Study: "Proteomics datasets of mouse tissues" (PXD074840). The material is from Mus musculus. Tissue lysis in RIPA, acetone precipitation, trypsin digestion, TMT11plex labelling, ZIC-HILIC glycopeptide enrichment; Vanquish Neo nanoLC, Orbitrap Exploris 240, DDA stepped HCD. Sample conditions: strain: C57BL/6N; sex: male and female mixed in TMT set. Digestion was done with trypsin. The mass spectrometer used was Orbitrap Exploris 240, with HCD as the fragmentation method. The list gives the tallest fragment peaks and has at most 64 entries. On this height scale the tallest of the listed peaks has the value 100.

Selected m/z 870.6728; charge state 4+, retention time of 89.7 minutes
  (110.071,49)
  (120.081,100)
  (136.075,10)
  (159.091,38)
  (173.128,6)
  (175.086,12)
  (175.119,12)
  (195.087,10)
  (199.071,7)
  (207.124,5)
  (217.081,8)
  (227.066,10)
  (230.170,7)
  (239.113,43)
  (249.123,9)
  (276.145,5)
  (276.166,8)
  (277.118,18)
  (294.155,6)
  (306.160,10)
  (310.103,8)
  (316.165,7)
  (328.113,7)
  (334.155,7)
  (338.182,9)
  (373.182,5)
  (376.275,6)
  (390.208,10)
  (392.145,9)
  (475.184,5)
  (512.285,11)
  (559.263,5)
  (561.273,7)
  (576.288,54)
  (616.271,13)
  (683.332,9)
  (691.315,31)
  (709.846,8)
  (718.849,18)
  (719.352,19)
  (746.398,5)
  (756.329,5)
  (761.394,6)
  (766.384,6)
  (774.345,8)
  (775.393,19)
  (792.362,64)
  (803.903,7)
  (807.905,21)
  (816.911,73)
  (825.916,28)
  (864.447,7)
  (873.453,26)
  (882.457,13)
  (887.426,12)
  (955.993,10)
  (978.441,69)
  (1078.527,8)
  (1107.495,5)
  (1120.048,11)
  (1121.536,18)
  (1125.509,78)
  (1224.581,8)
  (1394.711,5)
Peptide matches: {"HTVYDGTLPHPFALTIFEDTVFWTDWNTR": "99%"}
PTMs: none | Elemental formula: C164H227N39O46 | Calculated monoisotopic mass: 3478.6622 Da | Matched intensity: 85% | Source protein: Low-density lipoprotein receptor-related protein 2 (Lrp2, A2ARV4) | Position in protein: 3402-3430 | Observed mass: 3478.662 Da | Order taken from the database: H1-T2, Y4-D5, G6-T7, P9-H10, P11-F12, E18-T20
Fragment annotation:
110.07 → Imm-H
120.08 → Imm-F
136.08 → Imm-Y
159.09 → Imm-W
175.12 → y1
199.07 → internal DT-H2O
217.08 → internal DT
239.11 → b2
249.12 → internal FE-CO
276.17 → y2
277.12 → internal FE
306.16 → internal FW-CO
316.17 → internal PFA
334.16 → internal FW
338.18 → b3
373.18 → y3-NH3
390.21 → y3
392.15 → internal FED
559.26 → y4-NH3
561.27 → b10 2+
576.29 → y4
616.27 → b5
683.33 → b12 2+
691.32 → y5
709.85 → b13-H2O 2+
718.85 → b13 2+
719.35 → b13 2+ M+1
756.33 → b7-H2O
766.38 → b14-H2O 2+
774.35 → b7
775.39 → b14 2+
792.36 → y6
816.91 → b15-H2O 2+
825.92 → b15 2+
873.45 → b16-H2O 2+
882.46 → b16 2+
887.43 → b8
955.99 → b17 2+
978.44 → y7
1107.50 → y8-H2O
1121.54 → b10
1125.51 → y8
1224.58 → y9